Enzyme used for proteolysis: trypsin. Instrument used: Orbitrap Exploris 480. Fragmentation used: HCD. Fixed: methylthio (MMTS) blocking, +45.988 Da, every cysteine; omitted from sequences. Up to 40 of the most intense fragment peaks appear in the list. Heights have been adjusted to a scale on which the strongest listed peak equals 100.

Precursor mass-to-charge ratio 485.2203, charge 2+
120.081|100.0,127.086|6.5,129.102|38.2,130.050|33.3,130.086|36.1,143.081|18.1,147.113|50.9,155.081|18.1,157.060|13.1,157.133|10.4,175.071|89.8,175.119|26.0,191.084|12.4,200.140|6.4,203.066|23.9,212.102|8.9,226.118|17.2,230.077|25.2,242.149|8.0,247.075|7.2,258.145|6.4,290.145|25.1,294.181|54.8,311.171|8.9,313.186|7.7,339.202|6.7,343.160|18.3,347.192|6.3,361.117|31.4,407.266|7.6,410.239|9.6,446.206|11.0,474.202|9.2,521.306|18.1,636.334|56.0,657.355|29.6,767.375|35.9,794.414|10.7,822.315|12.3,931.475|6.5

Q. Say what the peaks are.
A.
- 147.113: y1
- 294.181: y2
- 407.266: y3
- 521.306: y4
- 636.334: y5
- 767.375: y6
- 203.066: b2
- 129.102: y1-H2O
- 130.086: y1-NH3
- 175.071: a2
- 230.077: internal DN
- 247.075: internal MD
- 343.160: internal DNI
- 361.117: internal MDN
- 474.202: internal MDNI
- 120.081: immonium F

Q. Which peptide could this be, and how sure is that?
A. DSMDNIFK, probability 0.99

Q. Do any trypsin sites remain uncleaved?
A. Zero missed sites.

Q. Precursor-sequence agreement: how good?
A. Theory gives m/z 485.2209; the error is then -1.3 ppm.

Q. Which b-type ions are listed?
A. b2.